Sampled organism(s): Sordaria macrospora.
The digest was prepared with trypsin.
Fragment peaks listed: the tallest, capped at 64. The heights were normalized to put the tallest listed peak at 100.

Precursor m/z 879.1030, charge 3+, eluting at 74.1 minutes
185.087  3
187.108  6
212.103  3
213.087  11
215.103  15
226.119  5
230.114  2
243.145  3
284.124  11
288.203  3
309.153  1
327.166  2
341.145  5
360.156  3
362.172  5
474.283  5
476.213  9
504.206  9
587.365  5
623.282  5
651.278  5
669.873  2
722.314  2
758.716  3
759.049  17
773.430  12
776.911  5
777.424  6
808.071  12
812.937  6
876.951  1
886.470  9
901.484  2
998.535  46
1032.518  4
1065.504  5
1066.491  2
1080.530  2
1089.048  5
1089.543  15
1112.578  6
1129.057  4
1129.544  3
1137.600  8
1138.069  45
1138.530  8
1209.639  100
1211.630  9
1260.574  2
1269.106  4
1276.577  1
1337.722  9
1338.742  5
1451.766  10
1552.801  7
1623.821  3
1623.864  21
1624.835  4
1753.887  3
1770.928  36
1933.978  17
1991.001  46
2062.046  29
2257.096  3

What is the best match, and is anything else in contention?
VDFPDAGYFATNKPNPQGEIWLR
Estimated confidence: confident
Not ruled out: none

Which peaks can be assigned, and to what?
187.108	a2
212.103	int. PN
213.087	int. PD
215.103	b2
226.119	int. PQ
243.145	int. NK
284.124	int. PDA
288.203	y2
309.153	int. PNP
341.145	int. PDAG
360.156	int. DFP
362.172	b3
474.283	y3
504.206	int. PDAGY
587.365	y4
651.278	int. PDAGYF
758.716	y20^3
773.430	y6
776.911	y13^2
876.951	y15-18^2
901.484	y7
998.535	y8
1080.530	y19-17^2
1089.048	y19^2
1112.578	y9
1129.057	y20-17^2
1209.639	y10
1337.722	y11
1451.766	y12
1552.801	y13
1623.864	y14
1753.887	y15-17
1770.928	y15
1933.978	y16
1991.001	y17
2062.046	y18
2257.096	y20-17